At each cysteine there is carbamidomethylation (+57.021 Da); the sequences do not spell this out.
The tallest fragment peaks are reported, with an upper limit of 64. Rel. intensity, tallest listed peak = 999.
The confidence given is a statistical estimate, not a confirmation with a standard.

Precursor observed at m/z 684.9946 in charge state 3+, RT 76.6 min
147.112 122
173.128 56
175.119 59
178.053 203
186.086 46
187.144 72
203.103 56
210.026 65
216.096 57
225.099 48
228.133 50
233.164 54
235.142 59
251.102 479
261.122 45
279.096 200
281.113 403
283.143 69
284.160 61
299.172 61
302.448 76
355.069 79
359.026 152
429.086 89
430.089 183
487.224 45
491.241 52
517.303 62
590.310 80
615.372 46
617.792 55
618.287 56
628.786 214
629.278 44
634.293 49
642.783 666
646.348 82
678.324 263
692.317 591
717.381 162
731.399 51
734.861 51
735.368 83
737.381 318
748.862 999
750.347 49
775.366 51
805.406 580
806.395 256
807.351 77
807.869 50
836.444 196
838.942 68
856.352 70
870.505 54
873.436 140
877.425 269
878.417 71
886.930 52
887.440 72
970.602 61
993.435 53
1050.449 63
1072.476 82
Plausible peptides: {"YVSHFETEGPHVLLYFD": "99%"}
Modified residues: none
Molecular formula: C98H133N21O28
Calculated monoisotopic mass: 2051.9629 Da
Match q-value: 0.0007
Precursor neutral mass: 2051.962 Da
Cleavage: one end was not made by the enzyme
Order not fixed by the main ion series: Y1-H4, E6-E8, P10-H11, F16-D17
Labelled peaks:
| m/z | ion |
|---|---|
| 748.862 | b13++ |
| 642.783 | b11++ |
| 692.317 | b12++ |
| 805.406 | b14++ |
| 281.113 | y2 |
| 887.440 | b15++ iso1 |
| 1050.449 | b9 |
| 235.142 | a2 |
| 993.435 | b8 |
| 886.930 | b15++ |
| 634.293 | b5 |
| 487.224 | b4 |

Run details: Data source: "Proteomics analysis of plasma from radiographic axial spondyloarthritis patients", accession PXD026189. Source species: Homo sapiens. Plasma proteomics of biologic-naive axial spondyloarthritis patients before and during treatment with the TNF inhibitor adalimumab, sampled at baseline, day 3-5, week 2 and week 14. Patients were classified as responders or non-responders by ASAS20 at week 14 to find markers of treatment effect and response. Peptides were produced with trypsin as the protease. The data come from Q Exactive HF.